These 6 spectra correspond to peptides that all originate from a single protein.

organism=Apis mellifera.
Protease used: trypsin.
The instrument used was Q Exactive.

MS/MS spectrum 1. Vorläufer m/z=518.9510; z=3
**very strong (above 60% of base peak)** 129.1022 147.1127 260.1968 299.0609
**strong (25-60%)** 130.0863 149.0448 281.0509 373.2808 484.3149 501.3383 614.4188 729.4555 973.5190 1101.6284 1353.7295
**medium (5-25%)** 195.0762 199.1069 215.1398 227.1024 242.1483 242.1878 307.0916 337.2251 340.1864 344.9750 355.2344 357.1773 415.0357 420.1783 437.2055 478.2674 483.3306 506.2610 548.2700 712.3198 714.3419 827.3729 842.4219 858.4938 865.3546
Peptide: NPELKDEDIQILK - high
Peak identities:
  147.1127 y1
  260.1968 y2
  373.2808 y3
  501.3383 y4
  614.4188 y5
  729.4555 y6
  858.4938 y7
  973.5190 y8
  129.1022 y1-H2O
  130.0863 y1-NH3
  242.1878 y2-H2O
  483.3306 y4-H2O
  484.3149 y4-NH3
  195.0762 b2-NH3
  437.2055 b4-NH3
  199.1069 int PE-CO
  227.1024 int PE
  242.1483 int IQ
  340.1864 int PEL
  355.2344 int IQI
  357.1773 int DIQ

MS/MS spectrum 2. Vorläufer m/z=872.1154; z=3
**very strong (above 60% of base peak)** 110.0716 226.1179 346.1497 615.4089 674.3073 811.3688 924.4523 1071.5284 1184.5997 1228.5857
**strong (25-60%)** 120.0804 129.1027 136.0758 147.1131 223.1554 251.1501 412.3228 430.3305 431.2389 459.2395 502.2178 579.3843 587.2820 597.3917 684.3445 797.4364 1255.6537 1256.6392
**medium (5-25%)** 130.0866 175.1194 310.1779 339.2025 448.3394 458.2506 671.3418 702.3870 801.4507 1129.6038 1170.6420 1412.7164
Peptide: QPHLPQITDSELALFLHSNYYK - high
Peak identities:
  147.1131 y1
  310.1779 y2
  587.2820 y4
  674.3073 y5
  811.3688 y6
  924.4523 y7
  1071.5284 y8
  1184.5997 y9
  1255.6537 y10
  226.1179 b2
  458.2506 b8²⁺
  129.1027 y1-H2O
  130.0866 y1-NH3
  346.1497 b3-NH3
  459.2395 b4-NH3
  684.3445 b6-NH3
  797.4364 b7-NH3
  1228.5857 b11-H2O
  671.3418 b12-H2O²⁺
  1412.7164 b13-H2O
  223.1554 int HL-CO
  251.1501 int HL
  339.2025 int LPQ
  110.0716 Imm-H
  120.0804 Imm-F
  136.0758 Imm-Y

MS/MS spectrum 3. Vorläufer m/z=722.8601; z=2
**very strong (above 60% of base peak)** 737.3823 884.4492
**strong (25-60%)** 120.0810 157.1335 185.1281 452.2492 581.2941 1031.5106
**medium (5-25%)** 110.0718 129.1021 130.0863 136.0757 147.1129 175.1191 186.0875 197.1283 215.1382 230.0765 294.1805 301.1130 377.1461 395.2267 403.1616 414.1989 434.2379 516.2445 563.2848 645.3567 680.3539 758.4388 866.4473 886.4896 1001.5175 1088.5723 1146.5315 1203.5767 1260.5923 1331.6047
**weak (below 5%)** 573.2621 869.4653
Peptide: IANDFFGVEGTFK - high
Peak identities:
  147.1129 y1
  294.1805 y2
  395.2267 y3
  452.2492 y4
  581.2941 y5
  680.3539 y6
  737.3823 y7
  884.4492 y8
  1031.5106 y9
  1146.5315 y10
  1260.5923 y11
  1331.6047 y12
  185.1281 b2
  414.1989 b4
  129.1021 y1-H2O
  130.0863 y1-NH3
  434.2379 y4-H2O
  563.2848 y5-H2O
  866.4473 y8-H2O
  157.1335 a2
  186.0875 int AN
  230.0765 int ND
  301.1130 int AND
  377.1461 int NDF
  120.0810 Imm-F

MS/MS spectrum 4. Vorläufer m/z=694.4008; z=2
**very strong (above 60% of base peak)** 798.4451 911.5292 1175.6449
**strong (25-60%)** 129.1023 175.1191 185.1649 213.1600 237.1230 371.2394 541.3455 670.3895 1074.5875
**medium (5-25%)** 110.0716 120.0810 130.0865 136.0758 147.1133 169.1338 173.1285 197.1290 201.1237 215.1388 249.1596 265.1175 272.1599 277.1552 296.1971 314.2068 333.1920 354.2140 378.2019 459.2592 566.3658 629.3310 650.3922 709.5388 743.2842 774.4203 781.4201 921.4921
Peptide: LVTYIQEGIPVR - high
Peak identities:
  175.1191 y1
  371.2394 y3
  541.3455 y5
  670.3895 y6
  798.4451 y7
  911.5292 y8
  1074.5875 y9
  1175.6449 y10
  213.1600 b2
  314.2068 b3
  354.2140 y3-NH3
  781.4201 y7-NH3
  296.1971 b3-H2O
  459.2592 b4-H2O
  185.1649 a2
  169.1338 int PV-CO
  173.1285 int VT-CO
  197.1290 int PV
  201.1237 int VT
  237.1230 int TY-CO
  249.1596 int YI-CO
  265.1175 int TY
  277.1552 int YI
  378.2019 int TYI
  136.0758 Imm-Y

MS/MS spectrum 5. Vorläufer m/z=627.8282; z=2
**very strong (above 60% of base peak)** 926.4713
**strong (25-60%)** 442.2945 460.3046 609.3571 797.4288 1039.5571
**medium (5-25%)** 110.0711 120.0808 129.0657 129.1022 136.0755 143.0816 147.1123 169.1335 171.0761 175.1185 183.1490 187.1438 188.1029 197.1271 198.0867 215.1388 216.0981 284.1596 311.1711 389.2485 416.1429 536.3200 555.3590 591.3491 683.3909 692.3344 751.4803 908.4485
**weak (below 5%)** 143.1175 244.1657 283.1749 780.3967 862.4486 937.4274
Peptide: NTIENFFTIR - high
Peak identities:
  175.1185 y1
  389.2485 y3
  536.3200 y4
  683.3909 y5
  797.4288 y6
  926.4713 y7
  1039.5571 y8
  216.0981 b2
  780.3967 y6-NH3
  198.0867 b2-H2O
  311.1711 b3-H2O
  188.1029 a2
  187.1438 int TI-CO
  197.1271 int TI-H2O
  215.1388 int TI
  120.0808 Imm-F

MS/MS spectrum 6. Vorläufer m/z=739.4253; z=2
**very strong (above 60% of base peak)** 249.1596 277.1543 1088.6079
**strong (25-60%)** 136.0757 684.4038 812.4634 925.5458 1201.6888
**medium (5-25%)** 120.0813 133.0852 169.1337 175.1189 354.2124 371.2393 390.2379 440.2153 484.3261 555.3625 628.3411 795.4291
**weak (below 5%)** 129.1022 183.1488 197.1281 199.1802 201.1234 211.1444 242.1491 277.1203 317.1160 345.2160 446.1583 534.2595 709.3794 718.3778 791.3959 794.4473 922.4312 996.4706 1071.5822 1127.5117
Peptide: YLIYLQEALPVR - high
Peak identities:
  175.1189 y1
  371.2393 y3
  484.3261 y4
  555.3625 y5
  684.4038 y6
  812.4634 y7
  925.5458 y8
  1088.6079 y9
  1201.6888 y10
  277.1543 b2
  390.2379 b3
  794.4473 b6
  354.2124 y3-NH3
  795.4291 y7-NH3
  1071.5822 y9-NH3
  249.1596 a2
  169.1337 int PV-CO
  183.1488 int LP-CO
  197.1281 int PV
  211.1444 int LP
  242.1491 int LQ
  534.2595 int YLQE
  136.0757 Imm-Y

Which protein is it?
Uncharacterized protein LOC413056 (LOC413056, A0A7M7MY60).

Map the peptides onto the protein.
NTIENFFTIR (149-158), LVTYIQEGIPVR (262-273), IANDFFGVEGTFK (372-384), NPELKDEDIQILK (433-445), QPHLPQITDSELALFLHSNYYK (451-472), YLIYLQEALPVR (591-602).

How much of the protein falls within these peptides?
The protein has 717 residues and they cover 82 of them (11%).